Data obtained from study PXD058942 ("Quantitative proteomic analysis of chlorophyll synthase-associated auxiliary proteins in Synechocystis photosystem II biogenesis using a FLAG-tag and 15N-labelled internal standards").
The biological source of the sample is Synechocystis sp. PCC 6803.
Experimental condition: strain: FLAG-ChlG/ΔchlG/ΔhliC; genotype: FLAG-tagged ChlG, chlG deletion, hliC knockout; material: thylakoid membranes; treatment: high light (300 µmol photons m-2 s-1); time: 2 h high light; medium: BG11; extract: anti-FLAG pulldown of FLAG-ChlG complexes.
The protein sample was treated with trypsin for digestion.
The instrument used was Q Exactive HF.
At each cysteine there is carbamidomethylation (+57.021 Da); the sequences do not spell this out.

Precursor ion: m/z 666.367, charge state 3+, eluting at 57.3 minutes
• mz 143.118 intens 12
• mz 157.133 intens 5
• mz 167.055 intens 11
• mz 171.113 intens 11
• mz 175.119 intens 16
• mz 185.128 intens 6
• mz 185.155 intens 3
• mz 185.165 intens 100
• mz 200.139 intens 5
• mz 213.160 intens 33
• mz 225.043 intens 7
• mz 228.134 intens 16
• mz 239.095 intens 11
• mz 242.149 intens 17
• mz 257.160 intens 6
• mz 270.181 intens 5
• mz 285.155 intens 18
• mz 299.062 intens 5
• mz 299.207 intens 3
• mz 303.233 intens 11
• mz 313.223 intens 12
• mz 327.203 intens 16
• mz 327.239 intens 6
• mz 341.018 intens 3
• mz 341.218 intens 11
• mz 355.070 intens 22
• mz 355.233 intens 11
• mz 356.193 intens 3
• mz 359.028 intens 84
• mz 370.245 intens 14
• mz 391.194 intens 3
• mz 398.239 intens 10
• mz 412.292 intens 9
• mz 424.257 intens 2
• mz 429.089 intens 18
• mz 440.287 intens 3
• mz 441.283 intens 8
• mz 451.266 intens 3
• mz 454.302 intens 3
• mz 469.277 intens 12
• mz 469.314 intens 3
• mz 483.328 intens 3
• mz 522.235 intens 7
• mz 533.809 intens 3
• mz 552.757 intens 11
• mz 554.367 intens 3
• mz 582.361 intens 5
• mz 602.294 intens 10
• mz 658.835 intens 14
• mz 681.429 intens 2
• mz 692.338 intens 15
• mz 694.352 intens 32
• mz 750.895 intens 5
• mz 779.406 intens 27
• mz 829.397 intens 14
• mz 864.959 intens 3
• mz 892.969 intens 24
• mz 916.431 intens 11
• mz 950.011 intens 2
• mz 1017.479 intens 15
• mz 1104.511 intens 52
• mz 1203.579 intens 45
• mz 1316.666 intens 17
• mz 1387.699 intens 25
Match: VLGGIGIAIVSTSHGIMTDR
Assignment confidence: 0.99
Chemical formula: C86H149N25O27S | Monoisotopic mass: 1996.0775 Da | Intensity explained: 69% | Precursor neutral mass: 1996.079 Da
Interpreted peaks:
• mz 143.118 intens 12 int LG-CO
• mz 157.133 intens 5 int IA-CO
• mz 167.055 intens 11 ?
• mz 171.113 intens 11 int LG
• mz 175.119 intens 16 y1
• mz 185.128 intens 6 int IA
• mz 185.155 intens 3 ?
• mz 185.165 intens 100 a2
• mz 200.139 intens 5 ?
• mz 213.160 intens 33 b2
• mz 225.043 intens 7 ?
• mz 228.134 intens 16 int LGG
• mz 239.095 intens 11 ?
• mz 242.149 intens 17 int GIA
• mz 257.160 intens 6 ?
• mz 270.181 intens 5 b3
• mz 285.155 intens 18 int GGIG
• mz 299.062 intens 5 ?
• mz 299.207 intens 3 a4
• mz 303.233 intens 11 ?
• mz 313.223 intens 12 ?
• mz 327.203 intens 16 b4
• mz 327.239 intens 6 ?
• mz 341.018 intens 3 ?
• mz 341.218 intens 11 int LGGI
• mz 355.070 intens 22 ?
• mz 355.233 intens 11 int IGIA
• mz 356.193 intens 3 ?
• mz 359.028 intens 84 ?
• mz 370.245 intens 14 ?
• mz 391.194 intens 3 y3
• mz 398.239 intens 10 ?
• mz 412.292 intens 9 a5
• mz 424.257 intens 2 ?
• mz 429.089 intens 18 ?
• mz 440.287 intens 3 b5
• mz 441.283 intens 8 ?
• mz 451.266 intens 3 ?
• mz 454.302 intens 3 ?
• mz 469.277 intens 12 ?
• mz 469.314 intens 3 ?
• mz 483.328 intens 3 ?
• mz 522.235 intens 7 y4
• mz 533.809 intens 3 ?
• mz 552.757 intens 11 y10++
• mz 554.367 intens 3 ?
• mz 582.361 intens 5 ?
• mz 602.294 intens 10 y11++
• mz 658.835 intens 14 y12++
• mz 681.429 intens 2 b8
• mz 692.338 intens 15 y6
• mz 694.352 intens 32 y13++
• mz 750.895 intens 5 y14++
• mz 779.406 intens 27 y15++
• mz 829.397 intens 14 y7
• mz 864.959 intens 3 ?
• mz 892.969 intens 24 y18++
• mz 916.431 intens 11 y8
• mz 950.011 intens 2 ?
• mz 1017.479 intens 15 y9
• mz 1104.511 intens 52 y10
• mz 1203.579 intens 45 y11
• mz 1316.666 intens 17 y12
• mz 1387.699 intens 25 y13